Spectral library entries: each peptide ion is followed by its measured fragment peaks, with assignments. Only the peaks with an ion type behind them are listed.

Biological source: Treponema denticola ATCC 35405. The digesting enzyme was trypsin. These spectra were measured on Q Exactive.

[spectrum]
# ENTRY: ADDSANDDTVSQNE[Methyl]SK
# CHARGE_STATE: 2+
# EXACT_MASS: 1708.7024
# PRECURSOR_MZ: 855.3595
129.102 / 25% "y1-H2O"; 147.113 / 20% "y1"; 159.077 / 23% "a2"; 185.056 / 12% "internal-DS-H2O"; 187.071 / 43% "b2"
203.066 / 19% "internal-DS"; 216.098 / 11% "internal-SQ"; 230.077 / 10% "internal-ND"; 230.113 / 10% "internal-NE[Methyl]-CO"; 234.145 / 35% "y2"
258.109 / 17% "internal-NE[Methyl]"; 300.083 / 21% "internal-DDS-H2O"; 302.098 / 30% "b3"; 318.094 / 14% "internal-DDS"; 330.141 / 12% "internal-SQN"
359.193 / 20% "y3-H2O"; 371.120 / 38% "b4-H2O"; 377.202 / 15% "y3"; 389.130 / 21% "b4"; 442.156 / 10% "b5-H2O"
474.220 / 15% "y4-NH3"; 491.246 / 40% "y4"; 602.281 / 16% "y5-NH3"; 619.306 / 12% "y5"; 689.307 / 13% "y6-NH3"
706.336 / 100% "y6"; 805.409 / 20% "y7"; 906.450 / 25% "y8"; 1021.479 / 21% "y9"; 1136.500 / 18% "y10"
1250.550 / 22% "y11"
Posterior probability: 0.90